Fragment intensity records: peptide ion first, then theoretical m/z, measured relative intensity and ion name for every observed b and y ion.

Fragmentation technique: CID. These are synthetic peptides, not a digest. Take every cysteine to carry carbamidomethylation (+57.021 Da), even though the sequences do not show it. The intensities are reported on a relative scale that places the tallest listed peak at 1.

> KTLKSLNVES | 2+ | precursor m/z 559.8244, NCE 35
[
230.1499 : 0.030 (b(2))
235.0925 : 0.070 (y(2))
334.1609 : 0.020 (y(3))
343.2340 : 0.100 (b(3))
388.7111 : 0.030 (y(7)^2)
393.2476 : 0.010 (b(7)^2)
442.7818 : 0.090 (b(8)^2)
445.2531 : 0.040 (y(8)^2)
448.2038 : 0.080 (y(4))
471.3289 : 0.270 (b(4))
495.7769 : 0.040 (y(9)^2)
507.3031 : 1.000 (b(9)^2)
648.3199 : 0.030 (y(6))
671.4450 : 0.120 (b(6))
776.4149 : 0.060 (y(7))
785.4880 : 0.120 (b(7))
884.5564 : 0.420 (b(8))
889.4989 : 0.090 (y(8))
990.5466 : 0.290 (y(9))
1013.5990 : 0.030 (b(9))
]

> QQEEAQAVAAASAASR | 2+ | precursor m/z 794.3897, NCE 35
[
262.1510 : 0.020 (y(2))
333.1881 : 0.020 (y(3))
404.2252 : 0.040 (y(4))
491.2572 : 0.150 (y(5))
515.2096 : 0.010 (b(4))
562.2944 : 0.150 (y(6))
586.2467 : 0.020 (b(5))
633.3315 : 0.200 (y(7))
704.3686 : 0.410 (y(8))
714.3053 : 0.020 (b(6))
730.3604 : 0.030 (y(15)^2)
785.3424 : 1.000 (b(7))
803.4370 : 0.160 (y(9))
874.4741 : 0.170 (y(10))
884.4108 : 0.060 (b(8))
955.4479 : 0.040 (b(9))
1002.5327 : 0.110 (y(11))
1026.4851 : 0.030 (b(10))
1073.5698 : 0.070 (y(12))
1097.5222 : 0.040 (b(11))
1184.5542 : 0.010 (b(12))
1202.6124 : 0.030 (y(13))
1331.6550 : 0.040 (y(14))
]

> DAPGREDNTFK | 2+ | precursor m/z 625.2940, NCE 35
[
294.1812 : 0.030 (y(2))
377.1743 : 0.020 (y(6)^2)
483.7356 : 0.010 (y(8)^2)
509.2718 : 0.100 (y(4))
532.2620 : 0.250 (y(9)^2)
567.7805 : 1.000 (y(10)^2)
741.3162 : 0.090 (b(7))
855.3591 : 0.020 (b(8))
956.4068 : 0.050 (b(9))
1063.5167 : 0.020 (y(9))
1103.4752 : 0.060 (b(10))
]

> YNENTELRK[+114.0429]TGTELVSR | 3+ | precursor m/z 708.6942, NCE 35
[
262.1510 : 0.050 (y(2))
278.1135 : 0.170 (b(2))
361.2194 : 0.060 (y(3))
381.2112 : 0.010 (y(7)^2)
407.1561 : 0.090 (b(3))
431.7351 : 0.030 (y(8)^2)
474.3035 : 0.180 (y(4))
510.7409 : 0.020 (b(8)^2)
521.1990 : 0.050 (b(4))
552.8040 : 0.040 (y(9)^2)
603.3461 : 0.120 (y(5))
622.2467 : 0.140 (b(5))
630.8546 : 0.390 (y(10)^2)
631.8098 : 0.130 (b(9)^2)
682.3337 : 0.510 (b(10)^2)
687.3966 : 0.400 (y(11)^2)
704.3937 : 0.010 (y(6))
751.9179 : 0.320 (y(12)^2)
761.4152 : 0.670 (y(7))
802.4418 : 0.490 (y(13)^2)
825.8895 : 0.090 (b(13)^2)
859.4632 : 0.540 (y(14)^2)
862.4629 : 0.170 (y(8))
864.3734 : 0.060 (b(7))
882.4316 : 0.080 (b(14)^2)
923.9845 : 1.000 (y(15)^2)
931.9658 : 0.070 (b(15)^2)
975.4818 : 0.040 (b(16)^2)
981.0060 : 0.320 (y(16)^2)
1020.4745 : 0.040 (b(8))
1104.6007 : 0.030 (y(9))
]

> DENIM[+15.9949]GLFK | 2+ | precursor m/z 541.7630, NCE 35
[
245.0768 : 0.400 (b(2))
294.1812 : 0.420 (y(2))
306.1647 : 0.010 (y(5)^2)
359.1198 : 0.290 (b(3))
362.7068 : 0.020 (y(6)^2)
407.2653 : 0.060 (y(3))
419.7282 : 0.300 (y(7)^2)
464.2867 : 0.700 (y(4))
472.2038 : 0.330 (b(4))
484.2495 : 0.340 (y(8)^2)
611.3221 : 0.810 (y(5))
619.2392 : 0.290 (b(5))
676.2607 : 0.070 (b(6))
724.4062 : 0.340 (y(6))
789.3447 : 0.220 (b(7))
838.4492 : 1.000 (y(7))
936.4131 : 0.190 (b(8))
]

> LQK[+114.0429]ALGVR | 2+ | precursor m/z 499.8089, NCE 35
[
175.1190 : 0.120 (y(1))
242.1499 : 0.260 (b(2))
274.1874 : 0.070 (y(2))
331.2088 : 0.390 (y(3))
379.2376 : 0.190 (y(6)^2)
412.7531 : 0.020 (b(7)^2)
443.2669 : 0.320 (y(7)^2)
444.2929 : 0.210 (y(4))
484.2878 : 0.370 (b(3))
515.3300 : 0.490 (y(5))
555.3250 : 0.110 (b(4))
668.4090 : 0.180 (b(5))
725.4304 : 0.040 (b(6))
757.4679 : 1.000 (y(6))
824.4988 : 0.160 (b(7))
885.5265 : 0.030 (y(7))
]

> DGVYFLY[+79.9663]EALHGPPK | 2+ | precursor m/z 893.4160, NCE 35
[
272.1241 : 0.080 (b(3))
341.2183 : 0.170 (y(3))
360.2136 : 0.020 (y(7)^2)
398.2398 : 0.320 (y(4))
435.1874 : 0.060 (b(4))
535.2987 : 0.200 (y(5))
546.2497 : 0.060 (y(9)^2)
582.2559 : 0.130 (b(5))
602.7917 : 0.100 (y(10)^2)
648.3828 : 0.210 (y(6))
676.3259 : 0.510 (y(11)^2)
694.7997 : 0.090 (b(11)^2)
695.3399 : 0.080 (b(6))
719.4199 : 0.230 (y(7))
723.3105 : 0.030 (b(12)^2)
757.8576 : 1.000 (y(12)^2)
771.8369 : 0.050 (b(13)^2)
807.3918 : 0.190 (y(13)^2)
820.3633 : 0.080 (b(14)^2)
835.9025 : 0.440 (y(14)^2)
848.4625 : 0.280 (y(8))
938.3696 : 0.050 (b(7))
1067.4121 : 0.070 (b(8))
1091.4922 : 0.650 (y(9))
1138.4492 : 0.180 (b(9))
1204.5762 : 0.480 (y(10))
1251.5333 : 0.120 (b(10))
1351.6447 : 0.360 (y(11))
1388.5923 : 0.380 (b(11))
1445.6138 : 0.330 (b(12))
1514.7079 : 0.090 (y(12))
1542.6665 : 0.060 (b(13))
1639.7192 : 0.050 (b(14))
]

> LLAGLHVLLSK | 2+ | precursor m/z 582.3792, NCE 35
[
227.1754 : 0.140 (b(2))
234.1448 : 0.110 (y(2))
298.2125 : 0.040 (b(3))
347.2289 : 0.090 (y(3))
348.7238 : 0.050 (y(6)^2)
355.2340 : 0.080 (b(4))
405.2658 : 0.020 (y(7)^2)
433.7766 : 0.110 (y(8)^2)
460.3130 : 0.160 (y(4))
465.8104 : 0.020 (b(9)^2)
468.3181 : 0.110 (b(5))
469.2951 : 1.000 (y(9)^2)
509.3264 : 0.080 (b(10)^2)
525.8372 : 0.290 (y(10)^2)
559.3813 : 0.180 (y(5))
605.3770 : 0.060 (b(6))
696.4403 : 0.420 (y(6))
704.4454 : 0.140 (b(7))
809.5244 : 0.100 (y(7))
817.5294 : 0.130 (b(8))
866.5458 : 0.300 (y(8))
930.6135 : 0.190 (b(9))
937.5829 : 0.820 (y(9))
1017.6455 : 0.080 (b(10))
1050.6670 : 0.030 (y(10))
]